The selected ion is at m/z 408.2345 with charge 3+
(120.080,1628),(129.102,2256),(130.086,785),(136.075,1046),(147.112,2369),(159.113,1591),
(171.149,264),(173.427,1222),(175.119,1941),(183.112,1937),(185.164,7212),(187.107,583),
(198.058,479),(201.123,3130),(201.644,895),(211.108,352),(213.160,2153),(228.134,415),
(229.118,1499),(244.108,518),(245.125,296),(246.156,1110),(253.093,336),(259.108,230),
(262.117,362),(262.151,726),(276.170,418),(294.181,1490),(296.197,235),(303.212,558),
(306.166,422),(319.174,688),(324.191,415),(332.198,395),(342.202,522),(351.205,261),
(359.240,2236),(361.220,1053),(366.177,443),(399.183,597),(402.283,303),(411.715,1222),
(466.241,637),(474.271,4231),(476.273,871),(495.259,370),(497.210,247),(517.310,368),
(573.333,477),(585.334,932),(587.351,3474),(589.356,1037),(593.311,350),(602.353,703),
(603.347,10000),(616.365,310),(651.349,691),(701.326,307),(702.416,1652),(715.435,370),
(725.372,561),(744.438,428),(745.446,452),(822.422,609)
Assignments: 175.119 = y1; 201.123 = a2; 201.644 = y3++; 211.108 = b2-H2O; 229.118 = b2; 303.212 = y2; 332.198 = y8+++; 366.177 = b3; 402.283 = y3; 517.310 = y4; 593.311 = b5; 744.438 = y6
Candidate sequences:
1) LDHINLDVKR (probable, 90%)
Modified residues: none; Monoisotopic mass: 1221.6830 Da; Protein match: Ribose/galactose/methyl galactoside import ATP-binding protein (WMQ36_28050, A0ABV1DI07); Residues: 25-34; Species: Enterocloster hominis; Measured neutral mass: 1221.682 Da; Specificity: one end was not made by the enzyme

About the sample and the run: Conditions of this sample: material: cell lysate; treatment: vehicle (DMSO); time: 4 h. Proteolytic enzyme: trypsin. Spectra were acquired on Orbitrap Fusion.